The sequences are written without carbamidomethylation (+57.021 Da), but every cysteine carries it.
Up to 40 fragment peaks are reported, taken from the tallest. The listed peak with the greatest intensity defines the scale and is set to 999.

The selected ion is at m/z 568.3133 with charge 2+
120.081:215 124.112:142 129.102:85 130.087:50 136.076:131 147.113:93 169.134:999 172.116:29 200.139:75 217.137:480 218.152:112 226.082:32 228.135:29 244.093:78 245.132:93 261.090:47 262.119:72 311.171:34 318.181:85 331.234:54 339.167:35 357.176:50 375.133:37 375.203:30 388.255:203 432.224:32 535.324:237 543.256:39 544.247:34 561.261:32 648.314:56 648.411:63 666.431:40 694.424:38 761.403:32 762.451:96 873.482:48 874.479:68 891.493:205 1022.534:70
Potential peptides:
* LMENIFGLAK | secure
Modified residues: none | Chemical formula: C52H86N12O14S | Share of listed intensity explained: 60% | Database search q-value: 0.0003 | Precursor neutral mass: 1134.612 Da | Stretches of unproven order: none
Peak labels:
- F immonium, 120.081
- y1-H2O, 129.102
- y1-NH3, 130.087
- y1, 147.113
- y2-H2O, 200.139
- a2, 217.137
- y2, 218.152
- EN-H2O internal, 226.082
- NI internal, 228.135
- EN internal, 244.093
- b2, 245.132
- ME internal, 261.090
- IFG internal, 318.181
- y3, 331.234
- ENI-H2O internal, 339.167
- ENI internal, 357.176
- MEN internal, 375.133
- NIF internal, 375.203
- y4, 388.255
- NIFG internal, 432.224
- y5, 535.324
- y6, 648.411
- y7, 762.451
- y8-H2O, 873.482
- y8, 891.493
- y9, 1022.534

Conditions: The sample: organism: Clostridium kluyveri-dominated enrichment culture; material: cell pellet; medium: mineral medium. The protease used was trypsin. Fragmentation by HCD; spectra measured on Q Exactive.